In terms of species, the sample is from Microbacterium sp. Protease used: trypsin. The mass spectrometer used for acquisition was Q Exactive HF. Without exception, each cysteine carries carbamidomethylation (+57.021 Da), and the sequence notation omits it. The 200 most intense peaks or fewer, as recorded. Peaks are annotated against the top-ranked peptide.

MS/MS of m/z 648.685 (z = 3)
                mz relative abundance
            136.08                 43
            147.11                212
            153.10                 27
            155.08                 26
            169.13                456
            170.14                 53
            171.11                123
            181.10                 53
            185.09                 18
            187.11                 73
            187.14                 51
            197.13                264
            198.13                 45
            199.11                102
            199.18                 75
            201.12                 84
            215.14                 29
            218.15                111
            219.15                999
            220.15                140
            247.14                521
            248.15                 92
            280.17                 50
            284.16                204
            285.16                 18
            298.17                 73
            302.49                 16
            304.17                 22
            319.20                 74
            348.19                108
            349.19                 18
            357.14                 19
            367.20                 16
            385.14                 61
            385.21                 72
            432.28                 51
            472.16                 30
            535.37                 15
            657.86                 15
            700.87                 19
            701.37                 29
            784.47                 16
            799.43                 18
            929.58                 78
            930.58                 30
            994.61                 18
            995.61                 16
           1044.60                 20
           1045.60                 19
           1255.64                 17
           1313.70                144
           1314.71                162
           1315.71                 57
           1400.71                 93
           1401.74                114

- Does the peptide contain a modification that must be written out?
  Nope.

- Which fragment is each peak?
  147.11 -> y1, 218.15 -> y2, 319.20 -> y3, 432.28 -> y4, 929.58 -> y8, 1044.60 -> y9, 1313.70 -> y12, 700.87 -> y13++, 247.14 -> b2, 348.19 -> b3, 201.12 -> y2-NH3, 219.15 -> a2, 155.08 -> int. PG, 169.13 -> int. PV-CO, 171.11 -> int. TP-CO, 181.10 -> int. TP-H2O, 185.09 -> int. SP, 187.11 -> int. VS, 187.14 -> int. LT-CO, 197.13 -> int. PV, 199.11 -> int. TP, 215.14 -> int. LT, 280.17 -> int. VTP-H2O, 284.16 -> int. PVS, 298.17 -> int. VTP, 385.14 -> int. PGDD, 385.21 -> int. TPVS, 170.14 -> int. PV-CO iso1, 198.13 -> int. PV iso1, 220.15 -> a2 iso1, 248.15 -> b2 iso1, 285.16 -> int. PVS iso1, 701.37 -> y13++ iso1, 930.58 -> y8 iso1, 1045.60 -> y9 iso1, 1314.71 -> y12 iso1, 1315.71 -> y12 iso2

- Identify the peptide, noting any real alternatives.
  FVTPVSPGDDIRVELTAK
Est. probability: 0.99

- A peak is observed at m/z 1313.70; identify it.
  That peak, m/z 1313.70, is y12: the last 12 residues (PGDDIRVELTAK), charge 1+.

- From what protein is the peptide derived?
  Phenylacetic acid degradation bifunctional protein PaaZ (paaZ, A0AAJ6AQF5, Microbacterium maritypicum), residues 633 to 650; the same sequence is also encoded elsewhere (other genes: 1).